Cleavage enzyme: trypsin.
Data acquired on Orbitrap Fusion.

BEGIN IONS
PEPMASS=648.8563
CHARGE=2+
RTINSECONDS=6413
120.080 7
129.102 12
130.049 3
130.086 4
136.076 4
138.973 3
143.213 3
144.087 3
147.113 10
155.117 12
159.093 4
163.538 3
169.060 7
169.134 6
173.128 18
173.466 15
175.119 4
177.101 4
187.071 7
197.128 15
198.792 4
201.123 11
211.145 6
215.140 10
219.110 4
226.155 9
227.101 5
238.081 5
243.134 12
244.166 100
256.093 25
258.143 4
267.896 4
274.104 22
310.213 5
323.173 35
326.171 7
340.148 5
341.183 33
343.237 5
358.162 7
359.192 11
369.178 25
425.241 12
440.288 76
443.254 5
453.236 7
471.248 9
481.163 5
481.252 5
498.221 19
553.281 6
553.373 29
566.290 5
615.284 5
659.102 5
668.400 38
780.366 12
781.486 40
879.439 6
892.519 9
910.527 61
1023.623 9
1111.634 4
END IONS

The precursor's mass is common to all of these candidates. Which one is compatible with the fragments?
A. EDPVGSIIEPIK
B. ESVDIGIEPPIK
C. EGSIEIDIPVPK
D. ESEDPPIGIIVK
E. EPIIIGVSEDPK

Result: C, EGSIEIDIPVPK.

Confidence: 99%
Matched peaks:
244.17	y2+
440.29	y4+
910.53	y8+
781.49	y7+
668.40	y6+
553.37	y5+
369.18	b4-H2O+
256.09	b3-H2O+
274.10	b3+
498.22	b5-H2O+
173.13	int. SI-CO
197.13	int. PV
129.10	y1-H2O+
243.13	int. IE
425.24	int. DIPV
201.12	int. SI
215.14	int. IE-CO
147.11	y1+
226.16	y2-H2O+
471.25	int. IEID
892.52	y8-H2O+
1023.62	y9+
326.17	int. DIP
358.16	int. EID
187.07	b2+
169.06	b2-H2O+
169.13	int. PV-CO
211.15	int. IP
443.25	int. SIEI
310.21	int. IPV
343.24	y3+
130.09	y1-NH3+